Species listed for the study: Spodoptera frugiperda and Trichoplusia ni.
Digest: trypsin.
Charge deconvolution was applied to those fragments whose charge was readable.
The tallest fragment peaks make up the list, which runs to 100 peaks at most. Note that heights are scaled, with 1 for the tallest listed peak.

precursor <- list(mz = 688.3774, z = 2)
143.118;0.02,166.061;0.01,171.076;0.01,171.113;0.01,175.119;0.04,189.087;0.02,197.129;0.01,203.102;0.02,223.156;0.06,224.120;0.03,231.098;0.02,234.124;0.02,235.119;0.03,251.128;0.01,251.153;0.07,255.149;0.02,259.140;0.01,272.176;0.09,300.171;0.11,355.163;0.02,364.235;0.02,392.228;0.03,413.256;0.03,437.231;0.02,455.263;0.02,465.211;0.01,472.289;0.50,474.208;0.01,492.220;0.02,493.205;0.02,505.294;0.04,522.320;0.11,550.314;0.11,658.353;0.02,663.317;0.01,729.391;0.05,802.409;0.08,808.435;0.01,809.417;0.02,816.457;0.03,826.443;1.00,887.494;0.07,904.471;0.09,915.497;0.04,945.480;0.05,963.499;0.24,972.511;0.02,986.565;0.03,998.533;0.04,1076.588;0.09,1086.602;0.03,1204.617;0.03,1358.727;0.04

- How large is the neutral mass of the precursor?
  The value is 1374.740 Da, the product of (m/z − 1.00728) and 2.

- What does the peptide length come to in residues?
  Residue count: 12.

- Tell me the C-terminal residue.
  Arginine, written R.

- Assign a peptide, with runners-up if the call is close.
  WLLHPAADPVTR (confidence 0.99)

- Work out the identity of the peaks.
  - y1+, 175.119
- internal-PV, 197.129
- internal-LH-CO, 223.156
- internal-HP, 235.119
- internal-LH, 251.153
- y2-NH3+, 259.140
- a2+, 272.176
- b2+, 300.171
- internal-PAAD, 355.163
- internal-LLH, 364.235
- b3+, 413.256
- y4-NH3+, 455.263
- y4+, 472.289
- a4+, 522.320
- b4+, 550.314
- y6+, 658.353
- y7+, 729.391
- y8-H2O+, 808.435
- y8-NH3+, 809.417
- y8+, 826.443
- b8+, 904.471
- y9+, 963.499
- y10+, 1076.588

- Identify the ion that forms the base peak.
  The ion at m/z 826.443 is y8+, corresponding to the last 8 residues (PAADPVTR), charge 1+.

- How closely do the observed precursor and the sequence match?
  The theoretical m/z is 688.3777, which gives an error of -0.4 ppm.

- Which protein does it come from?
  Vinculin (LOC113497872, A0A7E5VYM8, Trichoplusia ni), residues 391 to 402.

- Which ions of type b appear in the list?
  b2, b3, b4 and b8.